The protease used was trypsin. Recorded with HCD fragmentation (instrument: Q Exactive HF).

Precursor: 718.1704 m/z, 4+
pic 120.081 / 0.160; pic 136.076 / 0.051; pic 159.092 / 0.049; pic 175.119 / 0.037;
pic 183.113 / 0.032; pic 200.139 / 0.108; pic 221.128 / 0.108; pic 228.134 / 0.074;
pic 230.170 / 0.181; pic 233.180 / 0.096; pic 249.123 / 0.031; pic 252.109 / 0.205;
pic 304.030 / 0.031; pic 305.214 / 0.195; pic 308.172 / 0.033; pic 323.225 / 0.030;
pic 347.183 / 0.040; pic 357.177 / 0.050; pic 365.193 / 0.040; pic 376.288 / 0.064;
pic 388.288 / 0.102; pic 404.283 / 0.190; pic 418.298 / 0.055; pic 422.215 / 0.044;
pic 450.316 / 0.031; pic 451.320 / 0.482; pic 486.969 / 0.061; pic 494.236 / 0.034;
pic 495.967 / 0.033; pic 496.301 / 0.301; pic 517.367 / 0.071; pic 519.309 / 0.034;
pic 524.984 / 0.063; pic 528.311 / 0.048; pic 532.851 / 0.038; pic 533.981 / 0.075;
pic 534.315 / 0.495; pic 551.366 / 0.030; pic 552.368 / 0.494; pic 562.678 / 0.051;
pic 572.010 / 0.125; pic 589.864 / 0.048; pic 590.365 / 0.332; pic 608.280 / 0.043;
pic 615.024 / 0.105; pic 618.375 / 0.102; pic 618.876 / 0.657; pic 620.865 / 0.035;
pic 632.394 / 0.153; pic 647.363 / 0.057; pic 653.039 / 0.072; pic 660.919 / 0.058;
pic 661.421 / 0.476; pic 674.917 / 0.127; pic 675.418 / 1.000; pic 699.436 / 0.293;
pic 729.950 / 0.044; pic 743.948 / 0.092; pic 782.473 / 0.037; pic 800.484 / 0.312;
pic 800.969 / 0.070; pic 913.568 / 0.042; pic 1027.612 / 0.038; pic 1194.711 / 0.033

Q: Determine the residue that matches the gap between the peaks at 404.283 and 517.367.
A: The peaks are 113.084 apart, matching leucine or isoleucine (L/I) with residue mass 113.084.

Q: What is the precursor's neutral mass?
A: By the relation M = (m/z − 1.00728) × 4, M is 2868.652 Da.

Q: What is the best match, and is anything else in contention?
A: {"[+304.2071]-VIDK[+304.2071]DGIHNLENITFTK[+304.2071]": "99%"}

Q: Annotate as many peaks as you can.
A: b7++ at 675.418, b6++ at 618.876, b9+++ at 534.315, y2 at 552.368, y1 at 451.320, int IDK[+304.2071] at 661.421, b5++ at 590.365, y4 at 800.484, b8+++ at 496.301, y3 at 699.436, int HN at 252.109, tag ion at 305.214, b1 at 404.283, Imm-F at 120.081, b3 at 632.394, b10+++ at 572.010, int NL-CO at 200.139, int TF-CO at 221.128, b11+++ at 615.024, b8++ at 743.948, int NL at 228.134, b12+++ at 653.039, b2 at 517.367, b9++ at 800.969, a1 at 376.288, int NLE at 357.177, int GIHN at 422.215, y5 at 913.568, int IHN at 365.193, b4++ at 532.851, y6 at 1027.612, y4-H2O at 782.473, int HNLE at 494.236, int GIH at 308.172, int TF at 249.123

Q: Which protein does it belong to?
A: Proteasome subunit beta type-2 (Psmb2, P40307), residues 182 to 198.

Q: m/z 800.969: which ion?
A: m/z 800.969 corresponds to b9++, i.e. the first 9 residues (VIDKDGIHN), charge 2+.

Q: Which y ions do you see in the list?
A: y1, y2, y3, y4, y5 and y6.

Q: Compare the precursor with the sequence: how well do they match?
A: Calculated m/z: 718.1705; error: -0.2 ppm.